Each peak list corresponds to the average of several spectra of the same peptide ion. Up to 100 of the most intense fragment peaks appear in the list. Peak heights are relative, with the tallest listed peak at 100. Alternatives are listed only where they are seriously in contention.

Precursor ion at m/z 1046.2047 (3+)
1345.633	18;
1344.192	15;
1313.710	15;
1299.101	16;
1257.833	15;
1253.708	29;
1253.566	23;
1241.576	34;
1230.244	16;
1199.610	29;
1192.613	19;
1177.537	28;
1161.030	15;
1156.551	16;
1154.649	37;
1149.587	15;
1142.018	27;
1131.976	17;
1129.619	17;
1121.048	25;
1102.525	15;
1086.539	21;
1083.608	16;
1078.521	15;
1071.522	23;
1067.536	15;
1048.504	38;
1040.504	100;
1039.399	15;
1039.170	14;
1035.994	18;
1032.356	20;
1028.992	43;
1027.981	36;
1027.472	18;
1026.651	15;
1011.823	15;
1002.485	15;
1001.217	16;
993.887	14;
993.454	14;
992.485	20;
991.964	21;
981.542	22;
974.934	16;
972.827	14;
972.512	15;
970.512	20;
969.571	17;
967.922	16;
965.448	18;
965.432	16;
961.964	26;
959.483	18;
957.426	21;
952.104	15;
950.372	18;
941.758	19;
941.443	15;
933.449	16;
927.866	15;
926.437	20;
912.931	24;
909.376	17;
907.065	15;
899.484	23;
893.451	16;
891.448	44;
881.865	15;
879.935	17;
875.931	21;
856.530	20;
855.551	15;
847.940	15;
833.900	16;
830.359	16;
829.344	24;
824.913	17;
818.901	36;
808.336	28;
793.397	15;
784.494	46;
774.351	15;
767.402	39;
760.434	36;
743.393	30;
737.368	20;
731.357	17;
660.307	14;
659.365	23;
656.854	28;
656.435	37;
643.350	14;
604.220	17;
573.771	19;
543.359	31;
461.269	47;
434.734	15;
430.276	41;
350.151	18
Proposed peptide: FAHGQLITLFSATNYC(+57.02)GTANNAGAILVVGR (very likely)
PTMs: carbamidomethylation on C16
Elemental formula: C139H218N40O41S
Share of listed intensity explained: 26%
Stretches of unproven order: F1-I7, F10-C16, N21-A22, G23-A24, V27-R30
Assignments: 430.28 (y4), 434.73 (b8^2), 543.36 (y5), 656.44 (y6), 656.85 (y14^2), 767.40 (b7), 784.49 (y8), 912.93 (b16^2), 941.44 (b17^2), 969.57 (y10), 981.54 (b9), 991.96 (b18^2), 1027.47 (b19^2), 1027.98 (b19^2+i), 1040.50 (prec-NH3^3), 1078.52 (y21^2), 1083.61 (y11), 1154.65 (y12), 1345.63 (b26-NH3^2)

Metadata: The sample was taken from Zea mays. Fragmentation by CID.